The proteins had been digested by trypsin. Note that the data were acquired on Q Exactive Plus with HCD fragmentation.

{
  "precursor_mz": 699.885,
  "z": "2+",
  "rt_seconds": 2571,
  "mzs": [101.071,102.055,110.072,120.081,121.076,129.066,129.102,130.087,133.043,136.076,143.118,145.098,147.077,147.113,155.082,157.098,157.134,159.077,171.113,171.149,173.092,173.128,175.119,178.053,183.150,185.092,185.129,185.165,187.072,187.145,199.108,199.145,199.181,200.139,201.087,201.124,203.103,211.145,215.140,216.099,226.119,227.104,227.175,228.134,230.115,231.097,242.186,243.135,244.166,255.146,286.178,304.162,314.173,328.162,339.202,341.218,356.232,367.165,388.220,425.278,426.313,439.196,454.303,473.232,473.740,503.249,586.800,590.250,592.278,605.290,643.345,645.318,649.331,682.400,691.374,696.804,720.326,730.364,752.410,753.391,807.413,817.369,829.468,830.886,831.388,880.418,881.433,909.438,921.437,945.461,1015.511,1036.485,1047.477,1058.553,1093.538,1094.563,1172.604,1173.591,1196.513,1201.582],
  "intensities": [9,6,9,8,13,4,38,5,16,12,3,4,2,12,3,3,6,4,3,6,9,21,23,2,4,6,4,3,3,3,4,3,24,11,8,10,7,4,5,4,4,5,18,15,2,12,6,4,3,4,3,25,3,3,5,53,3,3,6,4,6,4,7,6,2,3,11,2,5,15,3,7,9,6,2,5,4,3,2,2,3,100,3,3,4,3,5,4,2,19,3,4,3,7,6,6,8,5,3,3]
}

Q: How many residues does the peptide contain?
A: A total of 12 residues.

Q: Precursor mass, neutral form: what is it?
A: It comes to 1397.755 Da, via (m/z − 1.00728) × 2.

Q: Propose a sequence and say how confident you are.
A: LLNLKPDATEER
How sure: 0.99

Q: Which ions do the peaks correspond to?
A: imm E at 102.06 | internal-AT-CO at 145.10 | internal-AT-H2O at 155.08 | internal-DA-CO at 159.08 | internal-AT at 173.09 | y1 at 175.12 | internal-DA at 187.07 | a2 at 199.18 | internal-LN-CO at 200.14 | internal-TE-CO at 203.10 | b2 at 227.18 | internal-LN at 228.13 | internal-TE at 231.10 | internal-LK at 242.19 | y2 at 304.16 | b3 at 341.22 | internal-NLK at 356.23 | b4 at 454.30 | y8++ at 473.23 | y10++ at 586.80 | y5 at 605.29 | y11++ at 643.35 | precursor-NH3++ at 691.37 | y7 at 817.37 | y8 at 945.46 | y9 at 1058.55 | y10 at 1172.60